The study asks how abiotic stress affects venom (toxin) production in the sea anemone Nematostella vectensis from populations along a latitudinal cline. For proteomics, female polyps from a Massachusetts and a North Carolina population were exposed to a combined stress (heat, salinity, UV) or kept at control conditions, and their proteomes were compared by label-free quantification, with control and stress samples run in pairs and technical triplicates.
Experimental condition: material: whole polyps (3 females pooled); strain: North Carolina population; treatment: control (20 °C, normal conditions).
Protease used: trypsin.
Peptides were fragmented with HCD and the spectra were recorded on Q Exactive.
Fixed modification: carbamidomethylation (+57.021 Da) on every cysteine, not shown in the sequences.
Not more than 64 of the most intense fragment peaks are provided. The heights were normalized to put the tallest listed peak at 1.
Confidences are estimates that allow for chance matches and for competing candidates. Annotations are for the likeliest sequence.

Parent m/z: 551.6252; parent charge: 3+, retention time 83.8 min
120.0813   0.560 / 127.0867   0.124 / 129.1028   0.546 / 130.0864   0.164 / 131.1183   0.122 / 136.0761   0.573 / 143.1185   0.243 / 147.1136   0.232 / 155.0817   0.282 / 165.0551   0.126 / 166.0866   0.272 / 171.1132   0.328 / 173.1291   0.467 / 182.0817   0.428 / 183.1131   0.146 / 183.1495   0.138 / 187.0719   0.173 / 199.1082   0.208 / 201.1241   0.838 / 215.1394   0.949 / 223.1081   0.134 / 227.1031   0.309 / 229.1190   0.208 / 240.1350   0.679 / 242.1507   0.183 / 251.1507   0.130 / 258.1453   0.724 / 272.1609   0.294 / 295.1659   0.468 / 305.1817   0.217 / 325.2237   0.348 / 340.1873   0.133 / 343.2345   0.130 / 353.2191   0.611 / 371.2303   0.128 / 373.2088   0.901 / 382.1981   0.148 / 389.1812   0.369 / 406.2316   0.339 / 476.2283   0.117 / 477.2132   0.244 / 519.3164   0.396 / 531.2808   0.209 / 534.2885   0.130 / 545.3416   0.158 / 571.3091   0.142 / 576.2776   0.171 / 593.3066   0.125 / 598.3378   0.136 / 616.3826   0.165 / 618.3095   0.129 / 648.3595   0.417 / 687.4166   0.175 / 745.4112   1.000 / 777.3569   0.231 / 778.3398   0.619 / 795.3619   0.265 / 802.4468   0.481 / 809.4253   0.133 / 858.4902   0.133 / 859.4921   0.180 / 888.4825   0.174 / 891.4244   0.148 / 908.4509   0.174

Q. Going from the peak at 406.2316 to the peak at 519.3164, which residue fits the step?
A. A difference of 113.0848 is observed; it matches leucine or isoleucine (L/I), residue mass 113.0841.

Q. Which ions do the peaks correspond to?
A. 129.1028 = y1-H2O; 130.0864 = y1-NH3; 147.1136 = y1; 201.1241 = y2-NH3; 305.1817 = y3; 340.1873 = internal LPE; 373.2088 = y7++; 389.1812 = b7-H2O++; 406.2316 = y4; 476.2283 = b4-H2O; 477.2132 = b4-NH3; 519.3164 = y5; 571.3091 = y11-H2O++; 576.2776 = b5-NH3; 593.3066 = b5; 648.3595 = y6; 745.4112 = y7; 777.3569 = b7-H2O; 778.3398 = b7-NH3; 795.3619 = b7; 858.4902 = y8; 891.4244 = b8-NH3; 908.4509 = b8

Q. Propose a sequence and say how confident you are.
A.
#1 QDLHVSDLPELTSAK: near certain

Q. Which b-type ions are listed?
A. b5, b7 and b8.